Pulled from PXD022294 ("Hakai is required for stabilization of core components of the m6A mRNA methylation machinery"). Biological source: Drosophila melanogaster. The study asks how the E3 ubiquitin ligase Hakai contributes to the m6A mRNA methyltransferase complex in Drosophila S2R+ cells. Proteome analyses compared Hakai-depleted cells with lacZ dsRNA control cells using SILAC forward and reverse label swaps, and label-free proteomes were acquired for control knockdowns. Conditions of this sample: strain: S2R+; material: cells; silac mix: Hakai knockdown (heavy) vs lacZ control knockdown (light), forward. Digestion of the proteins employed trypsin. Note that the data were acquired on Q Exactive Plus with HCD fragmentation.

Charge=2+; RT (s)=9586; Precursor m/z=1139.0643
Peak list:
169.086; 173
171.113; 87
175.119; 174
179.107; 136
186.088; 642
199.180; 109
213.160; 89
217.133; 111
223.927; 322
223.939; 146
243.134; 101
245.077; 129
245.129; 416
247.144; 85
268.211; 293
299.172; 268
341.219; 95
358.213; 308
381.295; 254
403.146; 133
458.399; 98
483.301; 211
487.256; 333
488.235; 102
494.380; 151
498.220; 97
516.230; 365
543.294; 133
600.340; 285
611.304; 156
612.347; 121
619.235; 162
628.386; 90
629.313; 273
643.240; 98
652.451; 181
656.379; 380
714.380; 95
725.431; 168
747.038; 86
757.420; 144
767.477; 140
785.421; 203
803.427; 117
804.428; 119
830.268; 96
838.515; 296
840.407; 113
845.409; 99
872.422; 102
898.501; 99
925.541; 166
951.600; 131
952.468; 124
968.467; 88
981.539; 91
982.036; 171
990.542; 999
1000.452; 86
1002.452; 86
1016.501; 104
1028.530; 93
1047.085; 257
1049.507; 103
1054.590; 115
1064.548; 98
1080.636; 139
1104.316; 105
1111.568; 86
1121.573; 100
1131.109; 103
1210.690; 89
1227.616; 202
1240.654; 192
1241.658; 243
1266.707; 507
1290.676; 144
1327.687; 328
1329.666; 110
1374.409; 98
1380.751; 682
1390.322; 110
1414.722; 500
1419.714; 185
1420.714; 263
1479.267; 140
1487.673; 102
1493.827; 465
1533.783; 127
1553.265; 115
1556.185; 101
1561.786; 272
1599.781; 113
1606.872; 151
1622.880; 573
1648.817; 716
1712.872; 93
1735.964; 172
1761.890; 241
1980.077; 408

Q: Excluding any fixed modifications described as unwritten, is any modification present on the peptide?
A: Yes, it has a heavy SILAC label on K21.

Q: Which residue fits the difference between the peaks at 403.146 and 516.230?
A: The spacing comes out at 113.084. That corresponds to leucine or isoleucine (L/I), residue mass 113.084.

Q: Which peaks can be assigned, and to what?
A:
268.211 y2
403.146 b4
483.301 y4
488.235 a5
498.220 b5-H2O
516.230 b5
611.304 b6-H2O
612.347 y5
629.313 b6
725.431 y6
838.515 y7
845.409 b8-H2O
925.541 y8
1054.590 y9
1240.654 y11
1241.658 y11 13C
1327.687 y12
1414.722 y13
1561.786 y14
1648.817 y15
1761.890 y16

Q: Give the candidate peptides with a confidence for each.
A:
1) SADELLSFSSGEESLLESQIK(+8) (0.99)

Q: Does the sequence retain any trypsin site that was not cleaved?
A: No.